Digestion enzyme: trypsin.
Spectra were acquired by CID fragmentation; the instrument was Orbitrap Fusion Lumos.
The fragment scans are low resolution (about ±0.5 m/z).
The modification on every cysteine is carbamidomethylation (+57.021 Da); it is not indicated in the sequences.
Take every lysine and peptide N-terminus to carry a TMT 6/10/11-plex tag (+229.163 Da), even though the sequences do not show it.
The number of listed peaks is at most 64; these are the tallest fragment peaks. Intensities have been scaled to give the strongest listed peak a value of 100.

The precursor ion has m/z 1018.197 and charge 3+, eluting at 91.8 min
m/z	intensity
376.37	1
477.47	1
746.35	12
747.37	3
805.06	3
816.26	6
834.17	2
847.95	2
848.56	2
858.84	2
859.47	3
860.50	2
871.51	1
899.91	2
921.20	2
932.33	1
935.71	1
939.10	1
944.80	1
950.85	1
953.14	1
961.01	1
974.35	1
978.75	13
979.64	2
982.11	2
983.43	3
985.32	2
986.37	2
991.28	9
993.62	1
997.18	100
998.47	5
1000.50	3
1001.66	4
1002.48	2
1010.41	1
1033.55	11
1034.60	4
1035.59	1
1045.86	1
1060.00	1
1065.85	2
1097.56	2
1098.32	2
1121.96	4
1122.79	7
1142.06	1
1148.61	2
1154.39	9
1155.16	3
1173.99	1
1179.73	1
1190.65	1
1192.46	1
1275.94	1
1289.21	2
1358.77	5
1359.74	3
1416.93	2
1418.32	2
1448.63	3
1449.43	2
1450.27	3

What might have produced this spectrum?
NGTEDLPYAM[Oxidation]KPIDYYTETK
How sure: 99%

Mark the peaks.
746.35 = b5 | 747.37 = b5 M+1 | 859.47 = b6 | 1001.66 = b14-18(2+) | 1033.55 = y6 | 1034.60 = y6 M+1 | 1154.39 = y15(2+) | 1358.77 = y9 | 1359.74 = y9 M+1

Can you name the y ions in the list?
y6, y9 and y15.